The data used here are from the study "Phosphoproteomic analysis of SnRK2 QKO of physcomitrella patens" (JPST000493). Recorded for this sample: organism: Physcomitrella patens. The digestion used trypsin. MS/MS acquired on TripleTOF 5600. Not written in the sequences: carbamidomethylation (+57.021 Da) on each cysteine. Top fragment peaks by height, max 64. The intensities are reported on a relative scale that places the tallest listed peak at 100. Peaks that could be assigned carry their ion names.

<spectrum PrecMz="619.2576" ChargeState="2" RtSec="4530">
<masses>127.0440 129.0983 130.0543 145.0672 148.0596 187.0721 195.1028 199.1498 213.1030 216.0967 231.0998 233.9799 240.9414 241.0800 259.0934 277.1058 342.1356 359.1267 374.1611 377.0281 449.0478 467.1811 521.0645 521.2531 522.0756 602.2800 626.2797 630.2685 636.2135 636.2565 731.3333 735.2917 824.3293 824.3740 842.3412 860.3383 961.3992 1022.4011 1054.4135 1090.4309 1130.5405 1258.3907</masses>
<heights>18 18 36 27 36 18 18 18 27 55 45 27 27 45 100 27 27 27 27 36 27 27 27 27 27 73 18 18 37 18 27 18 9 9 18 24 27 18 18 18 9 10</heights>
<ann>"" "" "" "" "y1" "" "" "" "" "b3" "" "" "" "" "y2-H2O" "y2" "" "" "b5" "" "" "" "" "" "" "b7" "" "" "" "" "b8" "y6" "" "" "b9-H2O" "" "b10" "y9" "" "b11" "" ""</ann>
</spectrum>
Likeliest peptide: SGAASEVEETEE 0.99
Precursor error: +1.0 ppm
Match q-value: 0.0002
Measured neutral mass: 1236.501 Da